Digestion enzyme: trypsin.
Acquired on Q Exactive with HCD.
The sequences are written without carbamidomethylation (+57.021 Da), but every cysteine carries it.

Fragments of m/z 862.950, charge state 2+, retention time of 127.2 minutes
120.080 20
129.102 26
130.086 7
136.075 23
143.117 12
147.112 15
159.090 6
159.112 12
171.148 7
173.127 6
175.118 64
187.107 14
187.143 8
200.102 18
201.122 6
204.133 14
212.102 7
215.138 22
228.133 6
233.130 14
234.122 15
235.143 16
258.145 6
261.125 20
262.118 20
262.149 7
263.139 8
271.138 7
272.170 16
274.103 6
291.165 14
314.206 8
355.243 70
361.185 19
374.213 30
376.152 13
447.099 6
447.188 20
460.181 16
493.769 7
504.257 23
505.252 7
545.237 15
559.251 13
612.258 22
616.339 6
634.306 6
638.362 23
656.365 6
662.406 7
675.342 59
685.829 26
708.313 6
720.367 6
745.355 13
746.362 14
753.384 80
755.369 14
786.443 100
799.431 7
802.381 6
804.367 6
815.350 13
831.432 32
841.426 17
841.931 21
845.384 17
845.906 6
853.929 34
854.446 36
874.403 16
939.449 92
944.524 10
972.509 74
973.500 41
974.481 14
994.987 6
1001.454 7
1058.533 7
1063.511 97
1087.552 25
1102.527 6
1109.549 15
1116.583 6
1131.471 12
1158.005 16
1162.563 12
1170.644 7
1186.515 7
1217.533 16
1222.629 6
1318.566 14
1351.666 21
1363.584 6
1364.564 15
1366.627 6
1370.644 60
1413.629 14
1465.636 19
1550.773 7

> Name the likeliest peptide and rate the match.
VVRPGEDADAVLEQAR, probability 99%

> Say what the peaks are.
y1 +R	175.118
y3 +QA	374.213
y5 +LE	616.339
y7 +AV	786.443
y9 +AD	972.509
y13	1370.644
y13(2+)	685.829
b3 +VVR	355.243
b6 +PGE	638.362
b7 +D	753.384
b9 +AD	939.449
b11 +AV	1109.549
b12 +L	1222.629
b13 +E	1351.666
b15 +QA	1550.773
y14-NH3(2+)	755.369
a2	171.148
internal QA	200.102

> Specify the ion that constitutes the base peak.
The peak at m/z 786.443 is the ion y7, which here means the last 7 residues (AVLEQAR), charge 1+.

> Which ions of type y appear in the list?
y1, y3, y5, y7, y9 and y13.

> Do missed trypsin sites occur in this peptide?
There are none.

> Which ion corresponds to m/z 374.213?
m/z 374.213 corresponds to y3, i.e. the last 3 residues (QAR), charge 1+.